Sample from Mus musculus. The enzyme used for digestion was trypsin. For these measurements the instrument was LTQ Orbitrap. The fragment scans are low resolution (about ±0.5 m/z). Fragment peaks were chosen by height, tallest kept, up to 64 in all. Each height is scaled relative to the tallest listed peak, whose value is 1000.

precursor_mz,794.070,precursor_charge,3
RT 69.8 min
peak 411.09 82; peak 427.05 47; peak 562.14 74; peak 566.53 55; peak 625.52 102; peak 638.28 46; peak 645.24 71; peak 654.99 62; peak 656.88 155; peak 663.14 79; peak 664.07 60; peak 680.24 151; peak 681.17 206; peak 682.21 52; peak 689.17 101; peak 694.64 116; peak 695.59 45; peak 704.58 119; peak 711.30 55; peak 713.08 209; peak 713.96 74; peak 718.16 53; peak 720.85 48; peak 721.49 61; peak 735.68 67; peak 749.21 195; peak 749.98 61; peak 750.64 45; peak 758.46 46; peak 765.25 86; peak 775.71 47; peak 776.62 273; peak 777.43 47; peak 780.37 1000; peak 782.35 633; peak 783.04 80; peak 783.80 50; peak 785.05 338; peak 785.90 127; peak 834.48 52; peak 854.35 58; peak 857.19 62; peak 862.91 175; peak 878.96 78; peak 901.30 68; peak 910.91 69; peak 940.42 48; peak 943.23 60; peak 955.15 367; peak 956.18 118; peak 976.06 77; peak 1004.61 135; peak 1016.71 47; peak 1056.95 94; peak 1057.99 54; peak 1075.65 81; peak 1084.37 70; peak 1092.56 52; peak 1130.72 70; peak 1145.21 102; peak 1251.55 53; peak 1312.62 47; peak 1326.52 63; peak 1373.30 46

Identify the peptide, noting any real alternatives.
#1 TGTIVALEVAHFSNGGNSEDLSR(+6) 99%

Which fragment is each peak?
625.52 (y5); 645.24 (y12(2+)); 694.64 (y6-H2O); 704.58 (y13-H2O(2+)); 749.21 (y14(2+)); 862.91 (y16(2+)); 943.23 (b19(2+)); 955.15 (y18(2+)); 1004.61 (y19(2+)); 1056.95 (b21(2+))

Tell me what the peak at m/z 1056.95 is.
Identity of m/z 1056.95: b21(2+) - the first 21 residues (TGTIVALEVAHFSNGGNSEDL), charge 2+.

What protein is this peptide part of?
Xanthine dehydrogenase/oxidase (Xdh, Q00519), residues 856 to 878.